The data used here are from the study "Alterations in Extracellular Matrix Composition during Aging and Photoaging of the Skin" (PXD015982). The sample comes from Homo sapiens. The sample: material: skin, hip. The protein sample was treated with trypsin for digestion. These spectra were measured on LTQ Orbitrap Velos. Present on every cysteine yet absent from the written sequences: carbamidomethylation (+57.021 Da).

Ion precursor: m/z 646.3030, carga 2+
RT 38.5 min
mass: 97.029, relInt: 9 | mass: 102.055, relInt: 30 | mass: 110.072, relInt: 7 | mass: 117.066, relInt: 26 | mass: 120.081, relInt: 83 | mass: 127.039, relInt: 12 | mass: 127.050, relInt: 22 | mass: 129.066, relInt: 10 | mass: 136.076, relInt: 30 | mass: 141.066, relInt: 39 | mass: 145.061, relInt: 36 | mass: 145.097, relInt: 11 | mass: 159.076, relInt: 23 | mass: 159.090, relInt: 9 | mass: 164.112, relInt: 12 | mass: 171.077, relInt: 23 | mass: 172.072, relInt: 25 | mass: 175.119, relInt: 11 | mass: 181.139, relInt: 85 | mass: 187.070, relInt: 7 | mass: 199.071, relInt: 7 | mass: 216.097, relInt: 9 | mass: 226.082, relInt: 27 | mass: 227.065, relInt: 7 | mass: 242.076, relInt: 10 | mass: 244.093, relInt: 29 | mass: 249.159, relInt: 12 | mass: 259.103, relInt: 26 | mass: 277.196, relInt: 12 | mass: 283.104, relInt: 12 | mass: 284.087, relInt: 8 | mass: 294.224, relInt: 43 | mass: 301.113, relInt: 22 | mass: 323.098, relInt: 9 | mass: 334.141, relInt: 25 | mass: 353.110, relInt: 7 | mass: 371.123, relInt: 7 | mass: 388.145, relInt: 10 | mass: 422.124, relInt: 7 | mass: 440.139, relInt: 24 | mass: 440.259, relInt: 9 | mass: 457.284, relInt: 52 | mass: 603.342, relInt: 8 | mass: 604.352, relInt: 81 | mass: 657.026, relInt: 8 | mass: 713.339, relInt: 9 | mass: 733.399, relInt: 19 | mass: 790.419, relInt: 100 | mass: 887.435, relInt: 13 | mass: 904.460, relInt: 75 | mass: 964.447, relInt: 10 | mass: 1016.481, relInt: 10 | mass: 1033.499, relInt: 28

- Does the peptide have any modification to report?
  Yes. The peptide carries the following: a heavy SILAC label on R11.

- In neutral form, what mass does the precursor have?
  Take the m/z, subtract 1.00728, multiply what remains by 2, and you get 1290.591 Da.

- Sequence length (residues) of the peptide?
  Its length is 11 residues.

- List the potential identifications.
  1) SGNENGEFYLR[Label:13C(6)], near certain

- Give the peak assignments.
  181.139 [y1], 294.224 [y2], 457.284 [y3], 604.352 [y4], 733.399 [y5], 790.419 [y6], 904.460 [y7], 1033.499 [y8], 145.061 [b2], 259.103 [b3], 388.145 [b4], 164.112 [y1-17], 277.196 [y2-17], 440.259 [y3-17], 887.435 [y7-17], 1016.481 [y8-17], 127.050 [b2-18], 242.076 [b3-17], 371.123 [b4-17], 117.066 [a2], 159.076 [internal GE-28], 172.072 [internal GN], 187.070 [internal GE], 216.097 [internal NE-28], 226.082 [internal NE-18], 244.093 [internal NE], 283.104 [internal GNE-18], 301.113 [internal GNE], 334.141 [internal GEF], 102.055 [imm. E], 120.081 [imm. F], 136.076 [imm. Y]

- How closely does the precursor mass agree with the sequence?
  By calculation the m/z is 646.3041, which means an error of -1.7 ppm.

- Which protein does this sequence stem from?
  EGF-containing fibulin-like extracellular matrix protein 1 (EFEMP1, Q12805), residues 430 to 440.

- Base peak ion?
  m/z 790.419 is labelled y6, which refers to the last 6 residues (GEFYLR), charge 1+.